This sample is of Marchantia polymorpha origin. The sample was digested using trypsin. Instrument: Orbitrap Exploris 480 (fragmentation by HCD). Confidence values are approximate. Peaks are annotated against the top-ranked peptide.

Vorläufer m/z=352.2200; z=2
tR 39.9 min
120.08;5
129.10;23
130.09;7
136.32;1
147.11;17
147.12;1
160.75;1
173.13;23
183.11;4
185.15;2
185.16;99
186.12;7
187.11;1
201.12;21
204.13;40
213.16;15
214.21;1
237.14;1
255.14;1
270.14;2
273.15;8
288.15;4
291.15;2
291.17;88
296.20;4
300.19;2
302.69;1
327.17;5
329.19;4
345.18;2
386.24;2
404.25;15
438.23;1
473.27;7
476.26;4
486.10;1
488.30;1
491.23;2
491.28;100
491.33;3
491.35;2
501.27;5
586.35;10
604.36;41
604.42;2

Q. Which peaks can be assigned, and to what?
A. 129.10: y(1)-H2O, 130.09: y(1)-NH3, 147.11: y(1), 173.13: LS-CO internal, 183.11: LS-H2O internal, 185.16: a(2), 186.12: y(2)-H2O, 187.11: y(2)-NH3, 201.12: LS internal, 204.13: y(2), 213.16: b(2), 237.14: y(5)-H2O 2+, 270.14: SLS-H2O internal, 273.15: y(3)-H2O, 288.15: SLS internal, 291.17: y(3), 300.19: b(3), 302.69: y(6) 2+, 345.18: SLSG internal, 386.24: y(4)-H2O, 404.25: y(4), 473.27: y(5)-H2O, 491.28: y(5), 586.35: y(6)-H2O, 604.36: y(6)

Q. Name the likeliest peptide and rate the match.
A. VLSLSGK
How sure: almost certain
Other candidates: n/a

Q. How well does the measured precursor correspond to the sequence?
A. Computed m/z 352.2211, giving -3.0 ppm error.